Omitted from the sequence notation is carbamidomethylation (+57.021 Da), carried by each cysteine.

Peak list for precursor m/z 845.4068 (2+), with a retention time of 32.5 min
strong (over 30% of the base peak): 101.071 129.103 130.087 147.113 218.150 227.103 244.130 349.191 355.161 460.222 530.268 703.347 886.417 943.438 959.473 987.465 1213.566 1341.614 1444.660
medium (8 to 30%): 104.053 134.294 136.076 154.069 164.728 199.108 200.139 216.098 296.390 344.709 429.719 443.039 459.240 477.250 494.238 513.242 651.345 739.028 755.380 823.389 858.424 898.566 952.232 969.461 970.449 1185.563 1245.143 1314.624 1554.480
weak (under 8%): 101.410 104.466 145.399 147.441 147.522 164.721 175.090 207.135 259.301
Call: TNGTRPQMTPEQMAK
Estimated probability: 0.99
Chemical formula: C68H116N22O24S2
Precursor mass error: +1.0 ppm
Cleavages seen: 9 of 14
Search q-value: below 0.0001
Neutral mass: 1688.799 Da
Order taken from the database: T1-N2, G3-R5, P6-Q7, P10-E11
What each peak is:
| m/z | ion |
|---|---|
| 101.071 | imm Q |
| 104.053 | imm M |
| 129.103 | y1-H2O |
| 130.087 | y1-NH3 |
| 147.113 | y1 |
| 199.108 | TP internal |
| 200.139 | y2-H2O |
| 216.098 | b2 |
| 218.150 | y2 |
| 227.103 | PE internal |
| 349.191 | y3 |
| 355.161 | PEQ internal |
| 459.240 | y4-H2O |
| 460.222 | y4-NH3 |
| 477.250 | y4 |
| 494.238 | b9++ |
| 513.242 | b5-NH3 |
| 530.268 | b5 |
| 703.347 | y6 |
| 755.380 | b7 |
| 858.424 | a8 |
| 886.417 | b8 |
| 959.473 | a9 |
| 969.461 | b9-H2O |
| 970.449 | b9-NH3 |
| 987.465 | b9 |
| 1185.563 | a11 |
| 1213.566 | b11 |
| 1341.614 | b12 |

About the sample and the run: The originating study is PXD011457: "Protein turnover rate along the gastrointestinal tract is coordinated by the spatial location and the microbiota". The sample was taken from Mus musculus. Conditions of this sample: fraction: SAX fraction pH 11. Protein digestion was performed with trypsin. The spectra were recorded with HCD fragmentation.